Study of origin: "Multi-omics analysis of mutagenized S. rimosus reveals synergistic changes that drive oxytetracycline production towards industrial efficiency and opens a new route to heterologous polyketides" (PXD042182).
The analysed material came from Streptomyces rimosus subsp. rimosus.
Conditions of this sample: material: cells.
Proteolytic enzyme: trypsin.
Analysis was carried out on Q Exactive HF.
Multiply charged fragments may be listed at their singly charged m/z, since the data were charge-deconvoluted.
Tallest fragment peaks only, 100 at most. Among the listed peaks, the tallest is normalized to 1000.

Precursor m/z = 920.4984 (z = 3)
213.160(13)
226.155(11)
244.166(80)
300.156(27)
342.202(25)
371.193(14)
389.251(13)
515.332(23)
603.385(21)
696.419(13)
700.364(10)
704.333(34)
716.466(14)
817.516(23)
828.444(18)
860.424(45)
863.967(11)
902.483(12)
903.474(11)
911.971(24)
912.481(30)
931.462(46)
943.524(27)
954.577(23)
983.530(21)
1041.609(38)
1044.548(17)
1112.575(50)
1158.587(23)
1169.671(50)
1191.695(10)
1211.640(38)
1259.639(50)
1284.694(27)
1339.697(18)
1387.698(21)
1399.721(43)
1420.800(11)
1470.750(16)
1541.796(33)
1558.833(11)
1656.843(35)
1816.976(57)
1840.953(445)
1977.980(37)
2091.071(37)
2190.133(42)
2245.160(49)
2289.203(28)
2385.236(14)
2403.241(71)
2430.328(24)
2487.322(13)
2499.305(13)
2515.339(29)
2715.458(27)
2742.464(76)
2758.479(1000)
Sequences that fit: {"RVNGLGVSEAEVQTQGTNHIVVNIPK": "99%"}
Elemental formula: C118H199N37O39; Intensity explained: 16%; Backbone bonds with an ion: 12 of 25; Taxon: Streptomyces rimosus; Precursor neutral mass: 2758.473 Da; Order not shown by the fragments: R1-V7, S8-A10, T14-Q15, G16-H19, P25-K26
Explained peaks: 226.16 -> y2-18; 244.17 -> y2; 696.42 -> b7; 983.53 -> b10; 1112.58 -> b11; 1191.70 -> y11; 1211.64 -> b12; 1339.70 -> b13; 1420.80 -> y13; 1977.98 -> b19; 2091.07 -> b20; 2190.13 -> b21; 2289.20 -> b22; 2385.24 -> b23-18; 2403.24 -> b23; 2499.31 -> b24-17